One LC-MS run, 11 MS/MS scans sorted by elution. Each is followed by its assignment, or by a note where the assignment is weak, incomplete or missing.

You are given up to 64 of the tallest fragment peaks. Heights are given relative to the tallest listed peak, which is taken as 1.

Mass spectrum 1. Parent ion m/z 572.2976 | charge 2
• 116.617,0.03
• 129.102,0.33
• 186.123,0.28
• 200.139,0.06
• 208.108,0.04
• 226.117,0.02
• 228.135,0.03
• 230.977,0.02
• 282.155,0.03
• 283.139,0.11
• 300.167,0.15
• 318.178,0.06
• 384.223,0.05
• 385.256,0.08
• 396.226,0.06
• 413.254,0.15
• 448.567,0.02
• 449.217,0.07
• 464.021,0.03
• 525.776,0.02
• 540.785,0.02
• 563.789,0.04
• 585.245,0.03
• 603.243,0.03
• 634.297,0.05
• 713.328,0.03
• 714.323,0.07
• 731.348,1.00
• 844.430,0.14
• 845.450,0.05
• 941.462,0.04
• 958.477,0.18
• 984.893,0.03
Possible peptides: {"GKNLPGQMGNK": "99%"}
Modified residues: none
Intensity explained: 87%
Order not fixed by the main ion series: G1-K2, G6-Q7, G9-K11
Fragment annotation: y1-18 at 129.102, b2 at 186.123, int(NL-28) at 200.139, int(NL) at 228.135, b3-18 at 282.155, b3-17 at 283.139, b3 at 300.167, y3 at 318.178, a4 at 385.256, b4-17 at 396.226, b4 at 413.254, y4 at 449.217, precursor-17(2+) at 563.789, int(PGQMGN) at 585.245, y6 at 634.297, y7-17 at 714.323, y7 at 731.348, y8 at 844.430, y9 at 958.477

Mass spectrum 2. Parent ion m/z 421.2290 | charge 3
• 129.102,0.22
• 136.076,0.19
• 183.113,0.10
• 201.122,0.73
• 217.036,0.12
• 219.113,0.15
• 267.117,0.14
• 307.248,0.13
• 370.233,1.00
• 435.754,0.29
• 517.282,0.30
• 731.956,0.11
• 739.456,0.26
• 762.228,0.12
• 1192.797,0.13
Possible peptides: {"DLYMPGKKPGR": "90%"}
Modified residues: none
Intensity explained: 69%
Order not fixed by the main ion series: D1-L2, P5-R11
Fragment annotation: immonium Y at 136.076, a2 at 201.122, y7(2+) at 370.233, y8(2+) at 435.754, y9(2+) at 517.282, y7 at 739.456

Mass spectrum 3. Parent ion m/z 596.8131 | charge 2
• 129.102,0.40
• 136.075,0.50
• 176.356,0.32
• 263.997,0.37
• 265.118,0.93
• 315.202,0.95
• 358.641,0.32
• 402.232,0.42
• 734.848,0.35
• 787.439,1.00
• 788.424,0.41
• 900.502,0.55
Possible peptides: {"EYLSNALSPAK": "90%"}
Modified residues: none
Intensity explained: 73%
Order not fixed by the main ion series: E1-Y2, S4-L7, P9-K11
Fragment annotation: y1-18 at 129.102, immonium Y at 136.075, a2 at 265.118, y3 at 315.202, y4 at 402.232, y8 at 787.439, y9 at 900.502

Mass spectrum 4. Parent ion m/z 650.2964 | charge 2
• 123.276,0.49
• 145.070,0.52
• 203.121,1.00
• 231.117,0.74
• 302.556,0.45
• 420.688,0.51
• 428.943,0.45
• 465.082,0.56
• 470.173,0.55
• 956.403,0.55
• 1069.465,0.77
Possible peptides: {"MVLDCANGASYR": "60%"}
Fragment annotation: a2 at 203.121, b2 at 231.117, y9 at 956.403, y10 at 1069.465

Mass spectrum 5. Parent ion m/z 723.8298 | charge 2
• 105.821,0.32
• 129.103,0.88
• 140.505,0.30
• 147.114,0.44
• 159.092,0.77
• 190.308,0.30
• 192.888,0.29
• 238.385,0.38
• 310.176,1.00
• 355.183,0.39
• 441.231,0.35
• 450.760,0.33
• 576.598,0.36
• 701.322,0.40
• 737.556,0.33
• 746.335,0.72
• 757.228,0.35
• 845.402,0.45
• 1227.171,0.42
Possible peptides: {"DGDWKVYTGDYK": "90%"}
Modified residues: none
Intensity explained: 53%
Order not fixed by the main ion series: D1-K5, Y7-D10
Fragment annotation: y1-18 at 129.103, y1 at 147.114, immonium W at 159.092, y2 at 310.176, b6 at 701.322, y6 at 746.335, y7 at 845.402

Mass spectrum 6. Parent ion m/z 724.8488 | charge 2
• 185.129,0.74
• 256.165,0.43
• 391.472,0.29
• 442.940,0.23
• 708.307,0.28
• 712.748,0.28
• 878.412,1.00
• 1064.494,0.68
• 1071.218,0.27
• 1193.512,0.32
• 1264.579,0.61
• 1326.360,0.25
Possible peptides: {"IAAEWGLEDTDTK": "90%"}
Modified residues: none
Intensity explained: 69%
Order not fixed by the main ion series: I1-A2, G6-L7, E8-K13
Fragment annotation: b2 at 185.129, b3 at 256.165, y6 at 708.307, y8 at 878.412, y9 at 1064.494, y11 at 1264.579

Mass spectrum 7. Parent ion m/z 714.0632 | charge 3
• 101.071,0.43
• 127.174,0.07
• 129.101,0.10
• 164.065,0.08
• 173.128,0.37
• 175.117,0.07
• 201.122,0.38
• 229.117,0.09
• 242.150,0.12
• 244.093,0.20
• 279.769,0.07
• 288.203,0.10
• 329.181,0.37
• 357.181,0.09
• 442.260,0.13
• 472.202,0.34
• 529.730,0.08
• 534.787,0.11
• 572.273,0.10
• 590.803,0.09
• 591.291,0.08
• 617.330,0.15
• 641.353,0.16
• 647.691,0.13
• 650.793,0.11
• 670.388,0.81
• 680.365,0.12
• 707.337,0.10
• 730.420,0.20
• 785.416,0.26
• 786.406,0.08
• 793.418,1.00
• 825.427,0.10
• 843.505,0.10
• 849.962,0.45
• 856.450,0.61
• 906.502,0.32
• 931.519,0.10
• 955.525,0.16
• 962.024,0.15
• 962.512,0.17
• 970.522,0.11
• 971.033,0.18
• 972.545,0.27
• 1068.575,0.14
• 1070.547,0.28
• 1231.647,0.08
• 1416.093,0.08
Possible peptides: {"SLQILPEKYHGLKDTELR": "99%"}
Modified residues: none
Intensity explained: 46%
Order not fixed by the main ion series: S1-L2, P6-E7, G11-E16
Fragment annotation: immonium Q at 101.071, a2 at 173.128, y1 at 175.117, b2 at 201.122, int(LQ) at 242.150, y2 at 288.203, b3 at 329.181, b4 at 442.260, y9(2+) at 534.787, y11(2+) at 680.365, y13(2+) at 793.418, y14(2+) at 849.962, y15(2+) at 906.502, y8 at 931.519, y16-17(2+) at 962.024, y16(2+) at 970.522, y9 at 1068.575, y10 at 1231.647
Probably co-isolated: DIQDVADPVELGR, charge 2, m/z 713.86; its peaks: b2 at 229.117, b4 at 472.202, y6 at 670.388, y7 at 785.416, y8 at 856.450, y10 at 1070.547

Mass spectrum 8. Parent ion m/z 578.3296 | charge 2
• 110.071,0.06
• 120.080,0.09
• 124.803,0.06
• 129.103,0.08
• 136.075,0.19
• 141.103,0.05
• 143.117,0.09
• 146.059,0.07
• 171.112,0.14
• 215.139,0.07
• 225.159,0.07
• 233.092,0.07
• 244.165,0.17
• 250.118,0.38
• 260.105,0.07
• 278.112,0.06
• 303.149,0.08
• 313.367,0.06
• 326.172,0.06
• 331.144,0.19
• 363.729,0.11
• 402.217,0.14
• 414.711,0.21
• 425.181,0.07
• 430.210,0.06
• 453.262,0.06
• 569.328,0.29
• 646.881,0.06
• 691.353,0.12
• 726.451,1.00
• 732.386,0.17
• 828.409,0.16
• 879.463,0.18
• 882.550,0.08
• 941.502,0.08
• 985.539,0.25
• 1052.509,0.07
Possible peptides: {"VACGVPIEIVR": "90%"}
Modified residues: none
Intensity explained: 48%
Order not fixed by the main ion series: V1-A2, P6-R11
Fragment annotation: a2 at 143.117, b2 at 171.112, int(CGV) at 260.105, a4 at 303.149, b4 at 331.144, y6(2+) at 363.729, a5 at 402.217, b5 at 430.210, precursor-18(2+) at 569.328, y6 at 726.451, y8 at 882.550, y9 at 985.539

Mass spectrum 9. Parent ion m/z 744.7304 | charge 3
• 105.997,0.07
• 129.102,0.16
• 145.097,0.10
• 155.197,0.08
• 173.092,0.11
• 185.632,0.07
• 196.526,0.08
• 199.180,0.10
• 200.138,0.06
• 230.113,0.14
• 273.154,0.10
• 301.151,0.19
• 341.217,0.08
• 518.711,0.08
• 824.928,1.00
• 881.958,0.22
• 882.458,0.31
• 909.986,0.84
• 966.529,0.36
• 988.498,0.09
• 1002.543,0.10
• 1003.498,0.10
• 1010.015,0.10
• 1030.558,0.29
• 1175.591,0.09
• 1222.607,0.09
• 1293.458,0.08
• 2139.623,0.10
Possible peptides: {"TAGAIGIPGYRPAGVFTAGTAQR": "60%"}
Fragment annotation: a2 at 145.097, b2 at 173.092, b3 at 230.113, a4 at 273.154, b4 at 301.151, y16(2+) at 824.928, y18(2+) at 909.986, y19(2+) at 966.529, y21(2+) at 1030.558

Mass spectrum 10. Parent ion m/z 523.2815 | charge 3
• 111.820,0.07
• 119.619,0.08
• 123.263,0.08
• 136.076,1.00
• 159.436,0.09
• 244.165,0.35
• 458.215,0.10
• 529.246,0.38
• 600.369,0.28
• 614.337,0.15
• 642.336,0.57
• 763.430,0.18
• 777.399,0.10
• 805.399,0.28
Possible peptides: {"RWDAIYYAATLPK": "99%"}
Modified residues: none
Intensity explained: 91%
Order not fixed by the main ion series: R1-D3, A8-L11, P12-K13
Fragment annotation: immonium Y at 136.076, y2 at 244.165, b3 at 458.215, b4 at 529.246, y6 at 600.369, a5 at 614.337, b5 at 642.336, y7 at 763.430, a6 at 777.399, b6 at 805.399

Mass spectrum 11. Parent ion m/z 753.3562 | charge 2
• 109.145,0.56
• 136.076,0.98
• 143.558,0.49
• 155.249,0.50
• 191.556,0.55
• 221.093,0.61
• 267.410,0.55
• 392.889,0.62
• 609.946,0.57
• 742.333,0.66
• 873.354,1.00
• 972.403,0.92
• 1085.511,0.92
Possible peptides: {"YGSIIVMSDMDFK": "90%"}
Modified residues: none
Intensity explained: 50%
Order not fixed by the main ion series: Y1-G2, S3-I4, M7-K13
Fragment annotation: immonium Y at 136.076, b2 at 221.093, y7 at 873.354, y8 at 972.403, y9 at 1085.511

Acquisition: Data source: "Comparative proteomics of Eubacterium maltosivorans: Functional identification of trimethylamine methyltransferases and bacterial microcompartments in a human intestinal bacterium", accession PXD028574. The sample under study is from Eubacterium maltosivorans. Conditions of this sample: material: cells; medium: basal medium with 2.5 g/L peptone and 2.5 g/L yeast extract; time: late exponential phase. enzyme=trypsin. Instrument: Orbitrap Exploris 480 (fragmentation by HCD).